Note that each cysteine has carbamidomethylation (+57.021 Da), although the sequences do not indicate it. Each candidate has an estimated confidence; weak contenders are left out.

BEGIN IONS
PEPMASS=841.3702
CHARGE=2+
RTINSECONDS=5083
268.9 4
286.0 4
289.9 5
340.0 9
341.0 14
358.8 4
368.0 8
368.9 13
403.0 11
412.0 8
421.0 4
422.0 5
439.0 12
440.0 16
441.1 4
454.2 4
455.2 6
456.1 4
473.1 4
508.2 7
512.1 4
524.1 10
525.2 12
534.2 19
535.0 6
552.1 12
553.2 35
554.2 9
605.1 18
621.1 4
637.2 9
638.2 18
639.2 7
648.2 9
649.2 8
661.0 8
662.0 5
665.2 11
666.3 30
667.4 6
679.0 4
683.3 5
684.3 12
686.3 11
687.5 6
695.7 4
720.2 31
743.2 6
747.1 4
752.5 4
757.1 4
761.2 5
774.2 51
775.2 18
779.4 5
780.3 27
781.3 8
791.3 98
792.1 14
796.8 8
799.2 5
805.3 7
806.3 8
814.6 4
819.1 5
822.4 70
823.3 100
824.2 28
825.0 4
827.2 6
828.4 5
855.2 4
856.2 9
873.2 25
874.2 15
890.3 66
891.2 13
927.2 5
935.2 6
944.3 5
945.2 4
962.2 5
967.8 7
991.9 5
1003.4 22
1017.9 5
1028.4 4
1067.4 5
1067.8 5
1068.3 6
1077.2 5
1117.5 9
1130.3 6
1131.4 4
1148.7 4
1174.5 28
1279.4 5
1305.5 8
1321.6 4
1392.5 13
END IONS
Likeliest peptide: ECSMGNLVADAMLDR - high
Mass error: -0.7 ppm
Share of listed intensity explained: 36%
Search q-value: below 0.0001
Neutral mass: 1680.726 Da
Residues whose order the peaks leave open: E1-S3, L13-R15
Fragment ions: {"403.0": "y3", "508.2": "b4", "534.2": "y4", "535.0": "y4 M+1", "605.1": "y5", "661.0": "b6-H2O", "679.0": "b6", "720.2": "y6", "774.2": "b7-H2O or y7-NH3", "791.3": "y7", "873.2": "b8-H2O", "890.3": "y8", "944.3": "b9-H2O", "962.2": "b9", "1003.4": "y9", "1077.2": "b10", "1117.5": "y10", "1130.3": "b11-H2O", "1174.5": "y11", "1279.4": "b12", "1305.5": "y12", "1392.5": "y13 or b13"}

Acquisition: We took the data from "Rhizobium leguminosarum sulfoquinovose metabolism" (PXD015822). Organism(s): Rhizobium cf. leguminosarum. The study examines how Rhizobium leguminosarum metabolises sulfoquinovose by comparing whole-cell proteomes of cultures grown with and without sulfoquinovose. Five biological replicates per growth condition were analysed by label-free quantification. Sample conditions: material: whole cell lysate; treatment: sulfoquinovose. The digesting enzyme was trypsin. The peptide ions were fragmented by CID; the mass spectrometer was LTQ Orbitrap Elite. Low-resolution MS/MS; allow 0.5 m/z on fragment masses.